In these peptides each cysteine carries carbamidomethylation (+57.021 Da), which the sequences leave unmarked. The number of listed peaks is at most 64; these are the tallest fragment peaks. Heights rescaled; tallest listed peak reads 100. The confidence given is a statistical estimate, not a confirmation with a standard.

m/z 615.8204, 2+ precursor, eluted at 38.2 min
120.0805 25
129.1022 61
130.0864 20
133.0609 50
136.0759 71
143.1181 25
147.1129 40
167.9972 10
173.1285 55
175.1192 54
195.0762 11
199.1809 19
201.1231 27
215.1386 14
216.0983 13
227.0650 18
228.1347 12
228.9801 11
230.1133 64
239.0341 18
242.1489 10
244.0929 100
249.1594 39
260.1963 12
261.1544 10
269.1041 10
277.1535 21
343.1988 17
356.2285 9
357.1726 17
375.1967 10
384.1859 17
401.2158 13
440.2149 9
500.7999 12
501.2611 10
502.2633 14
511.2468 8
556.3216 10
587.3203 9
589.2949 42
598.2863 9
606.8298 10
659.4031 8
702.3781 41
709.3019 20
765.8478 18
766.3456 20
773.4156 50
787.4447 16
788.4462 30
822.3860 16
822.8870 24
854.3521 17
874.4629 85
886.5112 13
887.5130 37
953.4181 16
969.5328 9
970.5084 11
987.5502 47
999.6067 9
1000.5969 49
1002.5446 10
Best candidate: DQLTALSTPER (prob. 99%)
Modifications: none
Bond coverage: 8 of 10
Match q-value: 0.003
Peptide ends: one end was not made by the enzyme
Residues whose order the peaks leave open: D1-Q2, P9-E10
Peak labels: 244.0929 = b2; 874.4629 = y8; 175.1192 = y1; 773.4156 = y7; 987.5502 = y9; 589.2949 = y5; 702.3781 = y6; 227.0650 = b2-NH3; 384.1859 = y3-NH3; 343.1988 = int. QLT; 502.2633 = y4; 401.2158 = y3; 216.0983 = a2; 440.2149 = b4-H2O; 969.5328 = y9-H2O; 511.2468 = b5-H2O

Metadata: Experimental condition: organism: Metallosphaera javensis and Candidatus Micrarchaeota ARM-1; material: whole cells; treatment: co-culture with symbiont ARM-1. Peptides were generated by digestion with trypsin. Acquired on Orbitrap Exploris 480 with HCD.